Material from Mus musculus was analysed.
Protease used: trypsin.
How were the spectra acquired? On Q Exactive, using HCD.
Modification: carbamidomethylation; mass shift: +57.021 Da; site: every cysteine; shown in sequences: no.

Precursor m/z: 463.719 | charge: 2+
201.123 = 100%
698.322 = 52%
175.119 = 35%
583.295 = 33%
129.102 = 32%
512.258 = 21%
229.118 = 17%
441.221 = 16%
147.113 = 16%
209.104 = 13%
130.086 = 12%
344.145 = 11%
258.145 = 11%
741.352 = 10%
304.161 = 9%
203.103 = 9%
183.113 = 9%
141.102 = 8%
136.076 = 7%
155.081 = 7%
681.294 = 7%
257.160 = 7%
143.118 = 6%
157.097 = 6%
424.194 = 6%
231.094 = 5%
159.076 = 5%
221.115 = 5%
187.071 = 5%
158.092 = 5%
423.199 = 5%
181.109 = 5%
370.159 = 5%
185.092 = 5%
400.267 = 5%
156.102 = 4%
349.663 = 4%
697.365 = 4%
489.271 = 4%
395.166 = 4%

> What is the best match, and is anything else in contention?
1. DLDAAHER (confident)

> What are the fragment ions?
175.119 y1
304.161 y2
441.221 y3
512.258 y4
583.295 y5
698.322 y6
349.663 y6^2
229.118 b2
344.145 b3
158.092 y1-17
424.194 y3-17
681.294 y6-17
201.123 a2
159.076 internal DA-28
181.109 internal AH-28
187.071 internal DA
209.104 internal AH
395.166 internal DAAH

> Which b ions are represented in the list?
b2 and b3.

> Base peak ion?
The ion observed at m/z 201.123 is a2. It represents the first 2 residues (DL), charge 1+, minus CO.

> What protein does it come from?
Synemin (Synm, Q70IV5), residues 143 to 150.